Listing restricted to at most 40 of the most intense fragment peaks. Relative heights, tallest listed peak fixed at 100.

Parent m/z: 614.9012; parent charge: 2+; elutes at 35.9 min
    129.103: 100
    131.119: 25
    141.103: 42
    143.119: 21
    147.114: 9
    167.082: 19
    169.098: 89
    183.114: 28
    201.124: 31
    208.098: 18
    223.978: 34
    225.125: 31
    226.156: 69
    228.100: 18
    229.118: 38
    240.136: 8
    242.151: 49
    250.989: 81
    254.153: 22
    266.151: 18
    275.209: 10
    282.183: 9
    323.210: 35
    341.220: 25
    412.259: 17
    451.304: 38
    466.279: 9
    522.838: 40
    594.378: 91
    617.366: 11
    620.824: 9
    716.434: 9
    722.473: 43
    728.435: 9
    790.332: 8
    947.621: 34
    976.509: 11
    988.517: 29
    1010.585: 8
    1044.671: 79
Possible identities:
1. AIPPKKPRPPK	99%
Elemental formula: C58H101N17O12
Bonds covered: 6 of 10
Source protein: SH3 domain-containing kinase-binding protein 1 (SH3KBP1, Q96B97)
Protein positions: 397-407
Precursor neutral mass: 1227.788 Da
Order taken from the database: A1-I2, P4-K5, P7-R8
Fragment matches:
129.10	y1-H2O
147.11	y1
226.16	y2-H2O
282.18	b3
323.21	y3-H2O
341.22	y3
451.30	internal PPKK
522.84	y9^2
594.38	y5
722.47	y6
947.62	y8
1044.67	y9

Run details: The biological source of the sample is Homo sapiens. Fragmentation: HCD.